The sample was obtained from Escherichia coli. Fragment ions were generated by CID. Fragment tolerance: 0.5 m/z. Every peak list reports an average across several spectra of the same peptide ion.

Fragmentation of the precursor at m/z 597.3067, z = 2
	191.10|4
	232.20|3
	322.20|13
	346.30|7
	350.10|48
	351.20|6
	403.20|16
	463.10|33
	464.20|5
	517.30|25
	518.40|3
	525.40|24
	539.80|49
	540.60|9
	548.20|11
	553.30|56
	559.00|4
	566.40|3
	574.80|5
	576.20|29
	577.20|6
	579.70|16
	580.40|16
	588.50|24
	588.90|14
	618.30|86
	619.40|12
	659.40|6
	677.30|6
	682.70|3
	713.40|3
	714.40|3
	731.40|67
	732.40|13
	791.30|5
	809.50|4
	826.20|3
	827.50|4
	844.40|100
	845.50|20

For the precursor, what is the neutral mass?
Taking the proton mass 1.00728 off the m/z and then multiplying by 2 gives 1192.599 Da.

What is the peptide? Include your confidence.
YWLITNGNGR (confidence 99%)

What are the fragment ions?
232.20	y_2
322.20	a_2
346.30	y_3
350.10	b_2
351.20	b_2 13C
403.20	y_4
463.10	b_3
464.20	b_3 13C
517.30	y_5
518.40	y_5 13C
548.20	a_4
576.20	b_4
577.20	b_4 13C
588.50	p-H2O++
618.30	y_6
619.40	y_6 13C
659.40	b_5-H2O
677.30	b_5
713.40	y_7-H2O
714.40	y_7-NH3
731.40	y_7
732.40	y_7 13C
791.30	b_6
827.50	y_8-NH3
844.40	y_8
845.50	y_8 13C

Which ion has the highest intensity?
Peak at m/z 844.40, assigned y_8: the last 8 residues (LITNGNGR), charge 1+.

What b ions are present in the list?
b2, b3, b4, b5 and b6.

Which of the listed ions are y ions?
y2, y3, y4, y5, y6, y7 and y8.

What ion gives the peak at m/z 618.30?
Ion: y_6. m/z: 618.30. Corresponds to the last 6 residues (TNGNGR), charge 1+.